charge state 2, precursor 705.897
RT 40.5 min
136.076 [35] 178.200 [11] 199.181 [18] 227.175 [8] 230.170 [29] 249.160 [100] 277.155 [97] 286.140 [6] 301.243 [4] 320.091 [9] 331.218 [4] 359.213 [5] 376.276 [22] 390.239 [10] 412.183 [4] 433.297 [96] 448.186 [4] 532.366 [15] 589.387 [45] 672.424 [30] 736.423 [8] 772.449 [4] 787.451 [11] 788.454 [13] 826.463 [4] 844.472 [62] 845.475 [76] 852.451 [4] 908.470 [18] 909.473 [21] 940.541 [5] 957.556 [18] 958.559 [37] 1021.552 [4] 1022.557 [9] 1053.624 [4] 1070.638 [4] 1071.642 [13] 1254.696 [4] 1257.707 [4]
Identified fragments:
- y1, 376.28
- y2, 433.30
- y3, 532.37
- y4, 589.39
- y5, 736.42
- y7, 908.47
- y8, 1021.55
- b2, 277.16
- b3, 390.24
- y5-CH4SO, 672.42
- y6-CH4SO, 787.45
- y7-CH4SO, 844.47
- y8-CH4SO, 957.56
- y9-CH4SO, 1070.64
- a2, 249.16
- int. II-CO, 199.18
- int. II, 227.18
- int. IGD, 286.14
- int. GDM(+15.99), 320.09
- imm(Y), 136.08
- whole tag, 230.17
Peptide matches:
1. YIIIGDM(+15.99)GVGK(+229.16) (confidence 0.99)
Elemental formula: C61[13C]4H108N13[15N]O18S | Calculated mass: 1409.7791 Da | Intensity explained: 74% | Backbone bonds with an ion: 8 of 10 | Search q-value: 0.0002 | Protein match: Ras-related protein Rab-14 (Rab14, Q91V41) | Protein positions: 14-24 | Taxon: Mus musculus | Measured neutral mass: 1409.779 Da | Order not fixed by the main ion series: Y1-I2, G5-D6

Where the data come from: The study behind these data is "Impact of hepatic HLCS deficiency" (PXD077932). The material is from Mus musculus. Conditions of this sample: run type: fraction series; material: liver; genotype: Hlcs floxed; time: 24 h fasted; tmt mix: eGFP-injected control and iCre-injected Hlcs liver knockout; fraction: 2. The digesting enzyme was trypsin. Fragmentation was carried out by HCD, with Orbitrap Fusion Lumos as the instrument.